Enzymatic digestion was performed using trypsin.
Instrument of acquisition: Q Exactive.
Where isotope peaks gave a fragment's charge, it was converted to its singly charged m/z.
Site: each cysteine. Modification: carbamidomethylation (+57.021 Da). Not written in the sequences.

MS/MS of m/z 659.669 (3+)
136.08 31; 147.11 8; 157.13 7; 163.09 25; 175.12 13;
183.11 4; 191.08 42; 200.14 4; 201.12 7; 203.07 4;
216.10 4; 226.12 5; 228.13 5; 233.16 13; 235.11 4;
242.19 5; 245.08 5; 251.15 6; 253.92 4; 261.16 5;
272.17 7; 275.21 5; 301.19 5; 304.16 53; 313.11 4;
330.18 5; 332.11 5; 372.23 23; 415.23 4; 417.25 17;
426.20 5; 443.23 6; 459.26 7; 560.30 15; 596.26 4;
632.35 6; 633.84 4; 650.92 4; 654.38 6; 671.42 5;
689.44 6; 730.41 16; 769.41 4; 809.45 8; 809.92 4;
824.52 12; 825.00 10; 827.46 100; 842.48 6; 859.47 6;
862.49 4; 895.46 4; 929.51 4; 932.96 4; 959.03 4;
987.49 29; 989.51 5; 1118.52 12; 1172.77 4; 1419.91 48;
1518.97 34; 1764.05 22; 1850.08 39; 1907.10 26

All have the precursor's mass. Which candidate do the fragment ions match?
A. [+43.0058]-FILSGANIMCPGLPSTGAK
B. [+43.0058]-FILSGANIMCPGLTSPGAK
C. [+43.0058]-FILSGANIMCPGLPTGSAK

Answer: B

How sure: 90%
Peak annotations:
  827.46 y9
  304.16 b2
  191.08 b1
  987.49 y10
  163.09 a1
  372.23 y4
  417.25 b3
  730.41 y8
  560.30 y6
  1118.52 y11
  147.11 y1
  809.45 y9-H2O
  201.12 y2-NH3
  459.26 y5
  859.47 b8
  632.35 b6
  228.13 internal-NI
  226.12 internal-PGA
  200.14 y2-H2O
  216.10 internal-SGA